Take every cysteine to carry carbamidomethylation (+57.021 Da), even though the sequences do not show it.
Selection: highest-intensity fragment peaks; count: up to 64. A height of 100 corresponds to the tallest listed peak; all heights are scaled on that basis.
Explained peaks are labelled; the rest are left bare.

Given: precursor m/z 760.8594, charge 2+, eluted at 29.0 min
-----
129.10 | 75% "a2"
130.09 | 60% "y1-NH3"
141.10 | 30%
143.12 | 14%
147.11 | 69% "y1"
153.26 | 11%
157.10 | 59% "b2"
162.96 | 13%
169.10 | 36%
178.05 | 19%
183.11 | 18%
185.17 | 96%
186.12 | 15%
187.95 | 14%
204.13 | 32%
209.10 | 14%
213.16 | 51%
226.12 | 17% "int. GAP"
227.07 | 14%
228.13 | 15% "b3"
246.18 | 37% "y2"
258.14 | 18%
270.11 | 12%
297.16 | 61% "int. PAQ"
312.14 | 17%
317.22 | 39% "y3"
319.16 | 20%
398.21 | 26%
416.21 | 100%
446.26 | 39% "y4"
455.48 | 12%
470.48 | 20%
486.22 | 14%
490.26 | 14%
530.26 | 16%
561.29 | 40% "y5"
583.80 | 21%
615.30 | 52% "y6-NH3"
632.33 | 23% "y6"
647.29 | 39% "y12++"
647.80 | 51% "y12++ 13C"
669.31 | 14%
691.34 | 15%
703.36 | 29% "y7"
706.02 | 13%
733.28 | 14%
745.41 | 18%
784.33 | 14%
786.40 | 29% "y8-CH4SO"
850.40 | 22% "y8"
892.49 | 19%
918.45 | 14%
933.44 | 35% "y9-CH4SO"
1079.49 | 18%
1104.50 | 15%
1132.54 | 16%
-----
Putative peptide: VGAPAQM(ox)M(ox)AADEAVK (99%)
Modified residues: oxidation on M7 and oxidation on M8; Monoisotopic mass: 1519.7011 Da; Mass error: +2.1 ppm; Backbone bonds with an ion: 10 of 14; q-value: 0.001; Precursor neutral mass: 1519.704 Da

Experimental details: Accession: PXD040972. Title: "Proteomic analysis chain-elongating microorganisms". Experimental condition: organism: Clostridium kluyveri-dominated enrichment culture; material: cell pellet; medium: mineral medium. Protease for the digest: trypsin. Recorded with HCD fragmentation (instrument: Q Exactive).